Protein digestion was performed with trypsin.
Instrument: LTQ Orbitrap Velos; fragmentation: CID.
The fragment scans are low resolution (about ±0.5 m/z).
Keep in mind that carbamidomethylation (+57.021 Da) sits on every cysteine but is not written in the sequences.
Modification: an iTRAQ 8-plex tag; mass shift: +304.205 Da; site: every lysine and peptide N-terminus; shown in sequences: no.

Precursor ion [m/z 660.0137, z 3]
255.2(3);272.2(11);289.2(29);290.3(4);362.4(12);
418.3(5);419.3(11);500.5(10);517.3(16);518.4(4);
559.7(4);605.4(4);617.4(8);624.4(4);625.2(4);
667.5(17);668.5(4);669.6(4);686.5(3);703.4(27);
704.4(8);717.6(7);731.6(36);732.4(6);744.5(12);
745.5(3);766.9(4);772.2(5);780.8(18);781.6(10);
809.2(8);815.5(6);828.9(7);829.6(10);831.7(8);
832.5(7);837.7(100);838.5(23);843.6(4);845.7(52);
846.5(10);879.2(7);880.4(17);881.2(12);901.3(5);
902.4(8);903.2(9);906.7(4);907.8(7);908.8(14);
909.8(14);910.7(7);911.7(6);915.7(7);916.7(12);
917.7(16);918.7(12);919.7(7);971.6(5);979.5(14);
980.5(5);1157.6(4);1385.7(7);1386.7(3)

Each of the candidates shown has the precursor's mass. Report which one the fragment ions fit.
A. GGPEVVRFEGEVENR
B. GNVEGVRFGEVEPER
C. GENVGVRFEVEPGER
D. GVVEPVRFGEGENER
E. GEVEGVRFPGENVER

Answer: A

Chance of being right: 0.99
Annotated peaks: 272.2 y2-NH3 | 289.2 y2 | 362.4 b1 | 418.3 y3 | 419.3 b2 | 500.5 b7++ | 517.3 y4 | 518.4 y4 isotope | 617.4 a4 | 686.5 y6-NH3 | 703.4 y6 | 704.4 y6 isotope | 731.6 b11++ | 744.5 b5 | 745.5 b5 isotope | 780.8 y13++ or b12++ | 809.2 y14++ | 843.6 b6 | 845.7 b13++ | 902.4 b14++ | 979.5 y8 | 980.5 y8 isotope